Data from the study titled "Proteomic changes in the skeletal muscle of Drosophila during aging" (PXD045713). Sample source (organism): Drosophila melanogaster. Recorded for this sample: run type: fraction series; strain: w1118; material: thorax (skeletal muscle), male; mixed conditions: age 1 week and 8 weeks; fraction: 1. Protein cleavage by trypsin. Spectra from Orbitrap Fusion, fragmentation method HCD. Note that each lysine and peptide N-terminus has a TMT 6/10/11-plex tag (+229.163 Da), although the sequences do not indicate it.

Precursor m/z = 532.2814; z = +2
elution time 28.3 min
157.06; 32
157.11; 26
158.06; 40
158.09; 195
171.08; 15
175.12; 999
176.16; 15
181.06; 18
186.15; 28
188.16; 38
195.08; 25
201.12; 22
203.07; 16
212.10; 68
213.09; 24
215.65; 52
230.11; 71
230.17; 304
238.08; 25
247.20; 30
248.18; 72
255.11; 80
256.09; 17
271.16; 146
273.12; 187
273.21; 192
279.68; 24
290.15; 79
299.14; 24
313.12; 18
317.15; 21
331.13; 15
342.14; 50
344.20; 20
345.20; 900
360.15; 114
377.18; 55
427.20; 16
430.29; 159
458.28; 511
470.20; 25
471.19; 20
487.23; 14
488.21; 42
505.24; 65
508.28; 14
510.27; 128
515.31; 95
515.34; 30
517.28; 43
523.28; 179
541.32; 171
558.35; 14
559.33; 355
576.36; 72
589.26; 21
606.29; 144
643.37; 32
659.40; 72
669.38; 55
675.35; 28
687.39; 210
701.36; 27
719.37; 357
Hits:
#1 DITQSDR 0.99
Molecular formula: C40[13C]4H75N12[15N]O17
Mass error: -2.4 ppm
Bonds covered: 6 of 6
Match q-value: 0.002
From protein: Stretchin-Mlck, isoform U (Strn-Mlck, A0A0B4KG35)
Taxon: Drosophila melanogaster
Observed mass: 1062.548 Da
Residues the ladder does not order: none
Matched peaks:
  157.11 y1-H2O+
  158.09 y1-NH3+
  175.12 y1+
  203.07 internal SD
  212.10 internal TQ-H2O
  230.11 internal TQ
  230.17 cleaved tag
  273.12 y2-NH3+
  290.15 y2+
  299.14 internal TQS-H2O
  313.12 internal QSD-H2O
  317.15 internal TQS
  331.13 internal QSD
  345.20 b1+
  360.15 y3-NH3+
  377.18 y3+
  430.29 a2+
  458.28 b2+
  487.23 y4-H2O+
  488.21 y4-NH3+
  505.24 y4+
  523.28 precursor-H2O++
  541.32 b3-H2O+
  559.33 b3+
  589.26 y5-NH3+
  606.29 y5+
  659.40 a4+
  669.38 b4-H2O+
  687.39 b4+
  701.36 y6-H2O+
  719.37 y6+